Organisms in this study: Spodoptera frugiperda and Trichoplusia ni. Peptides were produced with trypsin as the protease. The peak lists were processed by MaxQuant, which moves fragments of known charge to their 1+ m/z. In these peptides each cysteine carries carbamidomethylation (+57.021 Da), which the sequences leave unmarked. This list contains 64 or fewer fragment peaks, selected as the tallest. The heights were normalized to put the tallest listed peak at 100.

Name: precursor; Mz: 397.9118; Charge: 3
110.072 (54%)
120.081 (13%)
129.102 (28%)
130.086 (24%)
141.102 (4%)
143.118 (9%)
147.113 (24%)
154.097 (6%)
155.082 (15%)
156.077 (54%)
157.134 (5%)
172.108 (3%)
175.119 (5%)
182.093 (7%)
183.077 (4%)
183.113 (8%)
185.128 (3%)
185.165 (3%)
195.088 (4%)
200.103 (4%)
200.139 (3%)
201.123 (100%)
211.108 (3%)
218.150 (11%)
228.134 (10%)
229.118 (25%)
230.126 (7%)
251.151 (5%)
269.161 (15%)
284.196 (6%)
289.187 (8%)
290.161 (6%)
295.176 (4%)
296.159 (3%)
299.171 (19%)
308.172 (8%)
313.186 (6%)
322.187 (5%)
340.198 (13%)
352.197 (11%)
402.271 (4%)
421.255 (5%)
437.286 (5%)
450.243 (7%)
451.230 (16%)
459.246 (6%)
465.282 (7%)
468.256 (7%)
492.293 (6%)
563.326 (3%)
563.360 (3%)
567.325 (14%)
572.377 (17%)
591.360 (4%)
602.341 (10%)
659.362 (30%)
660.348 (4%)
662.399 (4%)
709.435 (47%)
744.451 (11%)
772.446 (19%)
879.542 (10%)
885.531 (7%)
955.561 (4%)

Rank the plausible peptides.
- QALGIHGLLAAK (prob. 0.99)

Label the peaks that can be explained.
110.072 H immonium, 129.102 y1-H2O, 130.086 y1-NH3, 147.113 y1, 157.134 int AL-CO, 172.108 a2, 182.093 b2-H2O, 183.077 b2-NH3, 185.128 int AL, 195.088 int HG, 200.103 b2, 200.139 y2-H2O, 201.123 y2-NH3, 218.150 y2, 251.151 int IH, 284.196 int LGI, 289.187 y3, 295.176 b3-H2O, 296.159 b3-NH3, 308.172 int GIH, 313.186 b3, 352.197 b4-H2O, 402.271 y4, 421.255 int LGIH, 465.282 b5-H2O, 572.377 y6, 602.341 b6-H2O, 659.362 b7-H2O, 660.348 b7-NH3, 709.435 y7, 772.446 b8-H2O, 879.542 y9, 885.531 b9-H2O

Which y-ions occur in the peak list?
y1, y2, y3, y4, y6, y7 and y9.

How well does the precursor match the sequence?
With a calculated m/z of 397.9118, the error comes to 0.0 ppm.